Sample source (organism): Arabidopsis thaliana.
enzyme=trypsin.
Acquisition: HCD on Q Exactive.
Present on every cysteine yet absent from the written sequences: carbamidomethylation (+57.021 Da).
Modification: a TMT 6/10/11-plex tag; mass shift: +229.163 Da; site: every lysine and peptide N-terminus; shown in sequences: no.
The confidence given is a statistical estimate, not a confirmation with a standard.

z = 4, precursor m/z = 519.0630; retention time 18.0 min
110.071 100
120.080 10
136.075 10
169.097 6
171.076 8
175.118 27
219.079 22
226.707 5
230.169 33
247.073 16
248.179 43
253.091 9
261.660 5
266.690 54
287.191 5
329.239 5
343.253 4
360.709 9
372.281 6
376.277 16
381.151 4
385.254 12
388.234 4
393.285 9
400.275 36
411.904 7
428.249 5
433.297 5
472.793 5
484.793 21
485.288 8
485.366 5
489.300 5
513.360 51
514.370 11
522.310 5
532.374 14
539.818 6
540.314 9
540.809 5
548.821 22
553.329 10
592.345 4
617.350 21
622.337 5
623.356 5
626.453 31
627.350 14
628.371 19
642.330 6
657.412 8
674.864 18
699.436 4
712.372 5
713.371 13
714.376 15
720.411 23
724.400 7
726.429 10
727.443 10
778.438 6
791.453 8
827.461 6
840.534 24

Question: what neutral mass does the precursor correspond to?
Evaluating 4 × (m/z − 1.00728) gives 2072.223 Da.

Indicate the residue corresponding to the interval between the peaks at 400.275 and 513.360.
For a gap of 113.085, the match is leucine or isoleucine (L/I), with residue mass 113.084.

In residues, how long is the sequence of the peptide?
14 residues long.

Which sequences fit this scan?
  GLLLVDHQLAHDKR, 99%

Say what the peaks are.
y1 +R 175.118; y2 +K 532.374; y2 2+ 266.690; y5 2+ +AHD 428.249; y6 2+ +L 484.793; y7 2+ +Q 548.821; y8 2+ +H 617.350; y8 3+ 411.904; y9 2+ +D 674.864; y10 2+ +V 724.400; b1 +G 287.191; b2 +L 400.275; b3 +L 513.360; b6 +LVD 840.534; b7 2+ +H 489.300; b8 2+ +Q 553.329; y2-H2O 514.370; y7-H2O 2+ 539.818; y7-NH3 2+ 540.314; a2 372.281; a3 485.366; internal DH 253.091; internal DHQ 381.151; Imm-H 110.071; whole tag 230.169; y6 2+ iso1 485.288; y7-NH3 2+ iso1 540.809

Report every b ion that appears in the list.
b1, b2, b3, b6, b7 and b8.